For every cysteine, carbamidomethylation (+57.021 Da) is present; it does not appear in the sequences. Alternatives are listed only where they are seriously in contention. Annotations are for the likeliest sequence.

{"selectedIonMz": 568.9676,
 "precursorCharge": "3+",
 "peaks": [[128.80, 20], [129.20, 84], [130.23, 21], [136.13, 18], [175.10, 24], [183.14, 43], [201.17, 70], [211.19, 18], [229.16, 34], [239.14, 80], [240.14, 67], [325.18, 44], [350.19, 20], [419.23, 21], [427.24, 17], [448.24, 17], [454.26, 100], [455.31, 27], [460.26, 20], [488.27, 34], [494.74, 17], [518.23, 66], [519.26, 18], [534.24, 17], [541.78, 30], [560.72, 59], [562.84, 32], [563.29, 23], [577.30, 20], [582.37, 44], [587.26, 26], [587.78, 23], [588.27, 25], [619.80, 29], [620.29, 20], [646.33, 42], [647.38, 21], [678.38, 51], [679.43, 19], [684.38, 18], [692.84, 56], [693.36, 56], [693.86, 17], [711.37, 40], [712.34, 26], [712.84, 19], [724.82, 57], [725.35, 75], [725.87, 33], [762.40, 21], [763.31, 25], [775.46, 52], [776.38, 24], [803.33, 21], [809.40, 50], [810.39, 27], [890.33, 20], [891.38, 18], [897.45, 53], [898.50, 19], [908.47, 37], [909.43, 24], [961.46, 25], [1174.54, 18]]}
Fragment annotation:
- y1+ +R, 175.10
- y3++ +VM[Oxidation], 211.19
- y4+ +P, 518.23
- y5+ +K, 646.33
- y6+ +E, 775.46
- y7+ +W, 961.46
- y8++ +Y, 562.84
- y9++ +N, 619.80
- y11++ +PL, 725.35
- b2++ +QK, 129.20
- b11++, 692.84
- b2-H2O+, 239.14
- a2+, 229.16
- imm(Y), 136.13
- y4+ iso1, 519.26
- y5+ iso1, 647.38
- y6+ iso1, 776.38
Rank 1: QKPLNYWEKPVM[Oxidation]R (prob. 99%)
Formula: C78H121N21O20S
Theoretical neutral mass: 1703.8817 Da
Precursor mass error: -0.5 ppm
Share of listed intensity explained: 32%
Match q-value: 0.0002
Taxon: Trichodesmium erythraeum
Neutral mass: 1703.881 Da

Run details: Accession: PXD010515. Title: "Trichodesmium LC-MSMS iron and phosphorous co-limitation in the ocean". The sample was taken from Trichodesmium erythraeum IMS101. Experimental condition: strain: IMS101. The proteins had been digested by trypsin. Mass spectrometer: Orbitrap Fusion. MS2 resolution: low (0.5 m/z tolerance).